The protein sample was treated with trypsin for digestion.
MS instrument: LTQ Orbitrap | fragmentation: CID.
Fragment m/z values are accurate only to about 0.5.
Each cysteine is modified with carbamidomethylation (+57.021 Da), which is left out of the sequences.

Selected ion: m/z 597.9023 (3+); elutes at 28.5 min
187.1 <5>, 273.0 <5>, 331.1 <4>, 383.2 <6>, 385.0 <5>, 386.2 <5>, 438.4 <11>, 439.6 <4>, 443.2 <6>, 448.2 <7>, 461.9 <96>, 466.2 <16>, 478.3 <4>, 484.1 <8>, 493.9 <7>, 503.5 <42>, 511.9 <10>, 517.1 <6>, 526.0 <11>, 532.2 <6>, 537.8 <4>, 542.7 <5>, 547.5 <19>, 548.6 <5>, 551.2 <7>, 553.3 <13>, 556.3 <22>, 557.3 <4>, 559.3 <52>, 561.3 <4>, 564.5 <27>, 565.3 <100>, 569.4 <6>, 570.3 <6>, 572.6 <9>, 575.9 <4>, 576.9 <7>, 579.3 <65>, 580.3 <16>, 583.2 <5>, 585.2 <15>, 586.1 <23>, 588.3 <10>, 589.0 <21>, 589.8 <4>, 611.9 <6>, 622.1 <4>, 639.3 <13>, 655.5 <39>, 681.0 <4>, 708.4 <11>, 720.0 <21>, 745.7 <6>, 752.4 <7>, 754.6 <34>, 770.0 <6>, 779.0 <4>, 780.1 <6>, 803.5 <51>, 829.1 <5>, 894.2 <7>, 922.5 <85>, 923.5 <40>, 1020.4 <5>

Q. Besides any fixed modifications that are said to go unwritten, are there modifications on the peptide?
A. Yes. Modification list: phosphorylation on S3.

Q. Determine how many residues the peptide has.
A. Peptide length = 16 residues.

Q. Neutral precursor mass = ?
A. Take the m/z, subtract 1.00728, multiply what remains by 3, and you get 1790.685 Da.

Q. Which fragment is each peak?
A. 187.1 is b(2); 385.0 is b(4)-H3PO4; 448.2 is y(4); 478.3 is b(9)++; 493.9 is b(10)-H3PO4++; 511.9 is y(9)++; 542.7 is b(10)++; 547.5 is y(10)++; 559.3 is b(11)-H3PO4++; 565.3 is p-H3PO4+++; 579.3 is y(15)+++; 611.9 is y(11)++; 655.5 is y(12)++; 708.4 is y(6); 720.0 is y(13)++; 754.6 is y(14)-H3PO4++; 803.5 is y(14)++

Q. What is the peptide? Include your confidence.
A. GES[Phospho]ESEAKGEMETEAK
How sure: 98%

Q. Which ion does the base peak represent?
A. m/z 565.3 represents p-H3PO4+++, namely the whole peptide after loss of phosphoric acid.

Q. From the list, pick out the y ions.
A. y4, y6, y9, y10, y11, y12, y13, y14 and y15.

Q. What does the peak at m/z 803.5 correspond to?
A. The m/z 803.5 peak is y(14)++, meaning the last 14 residues (SESEAKGEMETEAK), charge 2+.